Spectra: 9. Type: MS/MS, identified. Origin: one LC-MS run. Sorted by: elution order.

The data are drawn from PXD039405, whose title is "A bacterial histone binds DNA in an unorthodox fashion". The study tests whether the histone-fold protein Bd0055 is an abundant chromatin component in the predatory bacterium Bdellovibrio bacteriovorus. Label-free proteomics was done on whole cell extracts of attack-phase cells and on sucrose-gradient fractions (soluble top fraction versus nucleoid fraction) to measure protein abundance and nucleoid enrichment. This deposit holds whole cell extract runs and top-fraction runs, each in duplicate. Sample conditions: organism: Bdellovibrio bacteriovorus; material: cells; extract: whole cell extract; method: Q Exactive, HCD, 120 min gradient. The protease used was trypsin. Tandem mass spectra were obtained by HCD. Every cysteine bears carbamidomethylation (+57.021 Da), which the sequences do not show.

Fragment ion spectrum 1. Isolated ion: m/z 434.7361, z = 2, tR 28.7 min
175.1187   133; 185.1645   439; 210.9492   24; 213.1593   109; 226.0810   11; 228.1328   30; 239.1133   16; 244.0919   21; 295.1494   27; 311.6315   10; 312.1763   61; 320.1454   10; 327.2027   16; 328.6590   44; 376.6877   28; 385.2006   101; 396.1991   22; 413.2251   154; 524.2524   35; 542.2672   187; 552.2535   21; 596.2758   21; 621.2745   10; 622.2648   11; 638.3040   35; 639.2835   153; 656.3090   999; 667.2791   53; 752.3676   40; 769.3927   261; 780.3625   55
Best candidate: VLNETHR
How sure: 99%
Ions assigned:
175.1187   133 = y1; 185.1645   439 = a2; 210.9492   24 = ?; 213.1593   109 = b2; 226.0810   11 = internal NE-H2O; 228.1328   30 = internal LN; 239.1133   16 = internal TH; 244.0919   21 = internal NE; 295.1494   27 = y2-NH3; 311.6315   10 = ?; 312.1763   61 = y2; 320.1454   10 = y5-NH3 2+; 327.2027   16 = b3; 328.6590   44 = y5 2+; 376.6877   28 = y6-NH3 2+; 385.2006   101 = y6 2+; 396.1991   22 = y3-NH3; 413.2251   154 = y3; 524.2524   35 = y4-H2O; 542.2672   187 = y4; 552.2535   21 = ?; 596.2758   21 = ?; 621.2745   10 = ?; 622.2648   11 = ?; 638.3040   35 = y5-H2O; 639.2835   153 = y5-NH3; 656.3090   999 = y5; 667.2791   53 = ?; 752.3676   40 = y6-NH3; 769.3927   261 = y6; 780.3625   55 = ?

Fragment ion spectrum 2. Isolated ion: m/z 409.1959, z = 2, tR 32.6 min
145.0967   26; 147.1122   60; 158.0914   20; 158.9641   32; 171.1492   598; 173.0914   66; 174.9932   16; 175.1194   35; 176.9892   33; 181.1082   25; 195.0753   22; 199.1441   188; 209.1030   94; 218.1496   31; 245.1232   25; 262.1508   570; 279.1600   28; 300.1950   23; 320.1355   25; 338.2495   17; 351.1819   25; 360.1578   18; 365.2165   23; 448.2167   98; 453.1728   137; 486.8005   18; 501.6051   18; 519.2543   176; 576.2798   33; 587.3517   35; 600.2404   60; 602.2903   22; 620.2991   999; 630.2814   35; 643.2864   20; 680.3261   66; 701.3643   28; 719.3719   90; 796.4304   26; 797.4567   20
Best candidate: HAEDFAK
How sure: 90%
Ions assigned:
145.0967   26 = ?; 147.1122   60 = y1; 158.0914   20 = ?; 158.9641   32 = ?; 171.1492   598 = ?; 173.0914   66 = ?; 174.9932   16 = ?; 175.1194   35 = ?; 176.9892   33 = ?; 181.1082   25 = a2; 195.0753   22 = ?; 199.1441   188 = ?; 209.1030   94 = b2; 218.1496   31 = y2; 245.1232   25 = ?; 262.1508   570 = ?; 279.1600   28 = ?; 300.1950   23 = ?; 320.1355   25 = b3-H2O; 338.2495   17 = ?; 351.1819   25 = ?; 360.1578   18 = ?; 365.2165   23 = y3; 448.2167   98 = ?; 453.1728   137 = b4; 486.8005   18 = ?; 501.6051   18 = ?; 519.2543   176 = ?; 576.2798   33 = ?; 587.3517   35 = ?; 600.2404   60 = b5; 602.2903   22 = ?; 620.2991   999 = ?; 630.2814   35 = ?; 643.2864   20 = ?; 680.3261   66 = y6; 701.3643   28 = ?; 719.3719   90 = ?; 796.4304   26 = ?; 797.4567   20 = ?
Probable second peptide in the scan: VVTAADSR, 2+, precursor 409.72. Ions: y1 175.1194, b2 199.1441, y2 262.1508, y4 448.2167, y5 519.2543, y6 620.2991, y7 719.3719

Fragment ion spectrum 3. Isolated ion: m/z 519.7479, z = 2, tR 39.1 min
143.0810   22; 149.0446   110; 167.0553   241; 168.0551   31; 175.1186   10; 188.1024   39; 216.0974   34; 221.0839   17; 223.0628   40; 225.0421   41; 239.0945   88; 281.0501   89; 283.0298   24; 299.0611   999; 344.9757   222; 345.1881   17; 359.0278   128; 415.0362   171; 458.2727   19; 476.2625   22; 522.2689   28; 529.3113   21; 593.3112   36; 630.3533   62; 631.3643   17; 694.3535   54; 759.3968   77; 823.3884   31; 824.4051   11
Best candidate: NTETAIM(ox)SR
How sure: 90%
Ions assigned:
143.0810   22 = ?; 149.0446   110 = ?; 167.0553   241 = ?; 168.0551   31 = ?; 175.1186   10 = y1; 188.1024   39 = a2; 216.0974   34 = b2; 221.0839   17 = ?; 223.0628   40 = ?; 225.0421   41 = ?; 239.0945   88 = ?; 281.0501   89 = ?; 283.0298   24 = ?; 299.0611   999 = ?; 344.9757   222 = ?; 345.1881   17 = y3-CH4SO; 359.0278   128 = ?; 415.0362   171 = ?; 458.2727   19 = y4-CH4SO; 476.2625   22 = ?; 522.2689   28 = y4; 529.3113   21 = y5-CH4SO; 593.3112   36 = y5; 630.3533   62 = y6-CH4SO; 631.3643   17 = ?; 694.3535   54 = y6; 759.3968   77 = y7-CH4SO; 823.3884   31 = y7; 824.4051   11 = ?

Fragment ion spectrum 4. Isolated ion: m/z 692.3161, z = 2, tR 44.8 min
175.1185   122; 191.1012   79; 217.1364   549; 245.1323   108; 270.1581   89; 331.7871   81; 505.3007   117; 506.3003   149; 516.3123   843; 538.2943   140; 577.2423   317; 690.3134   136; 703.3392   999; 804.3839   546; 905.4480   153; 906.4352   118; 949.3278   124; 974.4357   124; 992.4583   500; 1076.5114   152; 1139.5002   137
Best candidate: MIM(ox)STTPESQSR
How sure: 99%
Ions assigned:
175.1185   122 = y1; 191.1012   79 = ?; 217.1364   549 = a2; 245.1323   108 = b2; 270.1581   89 = ?; 331.7871   81 = ?; 505.3007   117 = ?; 506.3003   149 = ?; 516.3123   843 = ?; 538.2943   140 = ?; 577.2423   317 = ?; 690.3134   136 = ?; 703.3392   999 = y6; 804.3839   546 = y7; 905.4480   153 = y8; 906.4352   118 = ?; 949.3278   124 = ?; 974.4357   124 = ?; 992.4583   500 = y9; 1076.5114   152 = ?; 1139.5002   137 = y10

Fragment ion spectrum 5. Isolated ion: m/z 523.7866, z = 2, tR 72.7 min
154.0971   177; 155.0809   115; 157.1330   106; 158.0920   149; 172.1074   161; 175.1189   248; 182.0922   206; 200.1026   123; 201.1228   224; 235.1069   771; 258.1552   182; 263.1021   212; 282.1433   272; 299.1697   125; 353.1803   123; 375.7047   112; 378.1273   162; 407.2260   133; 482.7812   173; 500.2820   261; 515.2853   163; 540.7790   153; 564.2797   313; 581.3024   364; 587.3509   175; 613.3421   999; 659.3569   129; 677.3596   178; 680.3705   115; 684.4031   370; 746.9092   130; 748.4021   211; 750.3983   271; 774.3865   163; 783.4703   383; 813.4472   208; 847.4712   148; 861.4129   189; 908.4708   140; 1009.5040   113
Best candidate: QAVAILEM(ox)R
How sure: 99%
Ions assigned:
154.0971   177 = ?; 155.0809   115 = ?; 157.1330   106 = ?; 158.0920   149 = y1-NH3; 172.1074   161 = a2; 175.1189   248 = y1; 182.0922   206 = b2-H2O; 200.1026   123 = b2; 201.1228   224 = ?; 235.1069   771 = ?; 258.1552   182 = y2-CH4SO; 263.1021   212 = ?; 282.1433   272 = b3-NH3; 299.1697   125 = b3; 353.1803   123 = b4-NH3; 375.7047   112 = ?; 378.1273   162 = ?; 407.2260   133 = ?; 482.7812   173 = ?; 500.2820   261 = y4-CH4SO; 515.2853   163 = ?; 540.7790   153 = ?; 564.2797   313 = y4; 581.3024   364 = ?; 587.3509   175 = ?; 613.3421   999 = ?; 659.3569   129 = y5-H2O; 677.3596   178 = y5; 680.3705   115 = ?; 684.4031   370 = y6-CH4SO; 746.9092   130 = ?; 748.4021   211 = y6; 750.3983   271 = ?; 774.3865   163 = ?; 783.4703   383 = y7-CH4SO; 813.4472   208 = ?; 847.4712   148 = y7; 861.4129   189 = ?; 908.4708   140 = ?; 1009.5040   113 = ?

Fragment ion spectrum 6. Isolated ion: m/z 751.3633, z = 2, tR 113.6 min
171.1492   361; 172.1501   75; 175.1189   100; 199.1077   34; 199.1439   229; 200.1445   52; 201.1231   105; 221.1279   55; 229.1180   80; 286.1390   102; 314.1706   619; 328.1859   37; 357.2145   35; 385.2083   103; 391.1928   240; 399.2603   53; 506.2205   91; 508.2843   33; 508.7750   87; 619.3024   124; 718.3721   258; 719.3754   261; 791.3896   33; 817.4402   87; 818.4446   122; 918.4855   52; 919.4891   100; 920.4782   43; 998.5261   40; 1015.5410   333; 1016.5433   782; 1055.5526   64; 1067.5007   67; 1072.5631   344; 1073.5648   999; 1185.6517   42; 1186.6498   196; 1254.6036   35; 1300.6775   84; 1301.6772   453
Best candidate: TFSVFETGESLER
How sure: 90%
Ions assigned:
171.1492   361 = ?; 172.1501   75 = ?; 175.1189   100 = y1; 199.1077   34 = ?; 199.1439   229 = ?; 200.1445   52 = ?; 201.1231   105 = ?; 221.1279   55 = a2; 229.1180   80 = ?; 286.1390   102 = ?; 314.1706   619 = ?; 328.1859   37 = ?; 357.2145   35 = ?; 385.2083   103 = ?; 391.1928   240 = ?; 399.2603   53 = ?; 506.2205   91 = ?; 508.2843   33 = ?; 508.7750   87 = ?; 619.3024   124 = ?; 718.3721   258 = ?; 719.3754   261 = ?; 791.3896   33 = y7; 817.4402   87 = ?; 818.4446   122 = ?; 918.4855   52 = ?; 919.4891   100 = ?; 920.4782   43 = ?; 998.5261   40 = ?; 1015.5410   333 = ?; 1016.5433   782 = ?; 1055.5526   64 = ?; 1067.5007   67 = y9; 1072.5631   344 = ?; 1073.5648   999 = ?; 1185.6517   42 = ?; 1186.6498   196 = ?; 1254.6036   35 = ?; 1300.6775   84 = ?; 1301.6772   453 = ?
Probable second peptide in the scan: VVDLGPTVVLDSER, 2+, precursor 749.91. Ions: b2 199.1439, b3 314.1706, y3 391.1928, y4 506.2205, y5 619.3024, y6 718.3721, y7 817.4402, y8 918.4855, y9 1015.5410, y10 1072.5631, y11 1185.6517, y12 1300.6775

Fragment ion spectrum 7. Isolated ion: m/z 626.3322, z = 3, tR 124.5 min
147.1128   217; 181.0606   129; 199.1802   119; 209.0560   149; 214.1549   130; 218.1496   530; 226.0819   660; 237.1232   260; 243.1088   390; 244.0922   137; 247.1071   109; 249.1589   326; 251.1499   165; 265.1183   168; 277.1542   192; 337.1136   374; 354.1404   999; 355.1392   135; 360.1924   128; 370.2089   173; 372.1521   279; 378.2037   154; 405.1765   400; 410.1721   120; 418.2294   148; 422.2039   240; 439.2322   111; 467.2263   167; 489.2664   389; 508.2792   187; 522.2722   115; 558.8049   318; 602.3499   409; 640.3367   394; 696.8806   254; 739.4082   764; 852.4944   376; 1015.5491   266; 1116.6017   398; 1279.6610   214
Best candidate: ENQILYTYLHLAAEAK
How sure: 99%
Ions assigned:
147.1128   217 = y1; 181.0606   129 = ?; 199.1802   119 = ?; 209.0560   149 = ?; 214.1549   130 = ?; 218.1496   530 = y2; 226.0819   660 = b2-H2O; 237.1232   260 = internal YT-CO; 243.1088   390 = internal NQ; 244.0922   137 = b2; 247.1071   109 = internal YT-H2O; 249.1589   326 = internal LY-CO; 251.1499   165 = internal LH; 265.1183   168 = internal YT; 277.1542   192 = internal LY; 337.1136   374 = ?; 354.1404   999 = b3-H2O; 355.1392   135 = ?; 360.1924   128 = internal LYT-H2O; 370.2089   173 = y7 2+; 372.1521   279 = b3; 378.2037   154 = internal LYT; 405.1765   400 = ?; 410.1721   120 = ?; 418.2294   148 = y4; 422.2039   240 = ?; 439.2322   111 = ?; 467.2263   167 = b4-H2O; 489.2664   389 = y5; 508.2792   187 = y9 2+; 522.2722   115 = ?; 558.8049   318 = y10 2+; 602.3499   409 = y6; 640.3367   394 = y11 2+; 696.8806   254 = y12 2+; 739.4082   764 = y7; 852.4944   376 = y8; 1015.5491   266 = y9; 1116.6017   398 = y10; 1279.6610   214 = y11

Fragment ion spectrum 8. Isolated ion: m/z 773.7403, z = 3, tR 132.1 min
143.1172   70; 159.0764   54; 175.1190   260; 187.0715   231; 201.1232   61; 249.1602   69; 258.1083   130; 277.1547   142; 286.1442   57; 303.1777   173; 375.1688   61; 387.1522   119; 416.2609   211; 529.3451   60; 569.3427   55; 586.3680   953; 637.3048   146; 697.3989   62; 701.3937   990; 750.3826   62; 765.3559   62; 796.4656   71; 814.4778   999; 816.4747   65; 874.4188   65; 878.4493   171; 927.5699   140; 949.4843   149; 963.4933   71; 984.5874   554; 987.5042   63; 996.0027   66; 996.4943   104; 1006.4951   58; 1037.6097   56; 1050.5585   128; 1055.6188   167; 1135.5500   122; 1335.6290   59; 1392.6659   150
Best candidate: LYVNM(ox)IQAGEEAGILDGILQR
How sure: 99%
Ions assigned:
143.1172   70 = ?; 159.0764   54 = internal GE-CO; 175.1190   260 = y1; 187.0715   231 = internal GE; 201.1232   61 = ?; 249.1602   69 = a2; 258.1083   130 = internal AGE; 277.1547   142 = b2; 286.1442   57 = ?; 303.1777   173 = y2; 375.1688   61 = internal NM(ox)I; 387.1522   119 = internal AGEE; 416.2609   211 = y3; 529.3451   60 = y4; 569.3427   55 = y5-NH3; 586.3680   953 = y5; 637.3048   146 = b5; 697.3989   62 = ?; 701.3937   990 = y6; 750.3826   62 = b6; 765.3559   62 = ?; 796.4656   71 = y7-H2O; 814.4778   999 = y7; 816.4747   65 = ?; 874.4188   65 = ?; 878.4493   171 = b7; 927.5699   140 = y8; 949.4843   149 = b8; 963.4933   71 = y18-H2O 2+; 984.5874   554 = y9; 987.5042   63 = ?; 996.0027   66 = ?; 996.4943   104 = ?; 1006.4951   58 = b9; 1037.6097   56 = y10-H2O; 1050.5585   128 = ?; 1055.6188   167 = y10; 1135.5500   122 = b10; 1335.6290   59 = b12; 1392.6659   150 = b13

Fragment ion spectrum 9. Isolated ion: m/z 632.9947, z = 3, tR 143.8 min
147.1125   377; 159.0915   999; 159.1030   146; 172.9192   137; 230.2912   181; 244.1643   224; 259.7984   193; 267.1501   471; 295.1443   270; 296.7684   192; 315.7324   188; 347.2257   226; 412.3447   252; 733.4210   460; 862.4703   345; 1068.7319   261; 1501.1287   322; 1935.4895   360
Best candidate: FFLWTPGWESWLSIK
How sure: 90%
Ions assigned:
147.1125   377 = y1; 159.0915   999 = imm. W; 159.1030   146 = ?; 172.9192   137 = ?; 230.2912   181 = ?; 244.1643   224 = ?; 259.7984   193 = ?; 267.1501   471 = a2; 295.1443   270 = b2; 296.7684   192 = ?; 315.7324   188 = ?; 347.2257   226 = y3; 412.3447   252 = ?; 733.4210   460 = y6; 862.4703   345 = y7; 1068.7319   261 = ?; 1501.1287   322 = ?; 1935.4895   360 = ?